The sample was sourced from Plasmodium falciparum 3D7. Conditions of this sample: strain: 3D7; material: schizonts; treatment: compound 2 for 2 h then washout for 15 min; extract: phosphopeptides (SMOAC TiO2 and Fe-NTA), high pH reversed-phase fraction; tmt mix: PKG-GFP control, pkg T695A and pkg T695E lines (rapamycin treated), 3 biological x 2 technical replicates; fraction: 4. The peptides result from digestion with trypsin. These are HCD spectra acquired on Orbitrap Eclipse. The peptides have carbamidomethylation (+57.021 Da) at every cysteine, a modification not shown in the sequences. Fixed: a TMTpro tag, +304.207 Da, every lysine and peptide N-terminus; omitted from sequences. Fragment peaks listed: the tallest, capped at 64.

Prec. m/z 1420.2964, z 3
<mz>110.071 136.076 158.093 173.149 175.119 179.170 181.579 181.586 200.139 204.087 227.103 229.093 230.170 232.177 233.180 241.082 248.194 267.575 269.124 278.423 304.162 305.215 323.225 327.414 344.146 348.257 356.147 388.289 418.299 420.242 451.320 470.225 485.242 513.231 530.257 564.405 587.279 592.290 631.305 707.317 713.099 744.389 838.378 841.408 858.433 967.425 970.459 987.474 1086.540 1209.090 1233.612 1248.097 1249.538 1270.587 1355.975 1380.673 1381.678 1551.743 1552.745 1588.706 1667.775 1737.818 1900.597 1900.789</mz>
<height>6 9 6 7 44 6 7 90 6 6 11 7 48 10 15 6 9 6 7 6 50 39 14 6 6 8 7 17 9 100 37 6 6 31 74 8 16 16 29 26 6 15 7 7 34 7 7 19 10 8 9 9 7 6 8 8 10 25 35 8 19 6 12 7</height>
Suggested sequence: NGDDNKS[Phospho]DDDNKS[Phospho]DDGNFFVENITPEER, probability 90%
Modified residues: phosphorylation on S7 and phosphorylation on S13; Molecular formula: C153[13C]21H269N41[15N]6O72P2; Monoisotopic mass: 4257.8835 Da; Mass error: -3.8 ppm; Backbone bonds with an ion: 11 of 27; Source protein: Uncharacterized protein (PF3D7_0507800, Q8I425); Taxon: Plasmodium falciparum; Residues the ladder does not order: N1-D15, G16-N17, P25-E26
Marked peaks: y4 at 530.26 | y2 at 304.16 | y1 at 175.12 | whole tag at 305.22 | y13 M+1 at 1552.75 | y7 at 858.43 | y4-NH3 at 513.23 | y5 at 631.31 | y13 at 1551.74 | y8 at 987.47 | y6 at 744.39 | y9 at 1086.54 | y11 M+1 at 1381.68 | y10 at 1233.61 | y11 at 1380.67 | y7-NH3 at 841.41 | internal-PEE at 356.15 | y1-NH3 at 158.09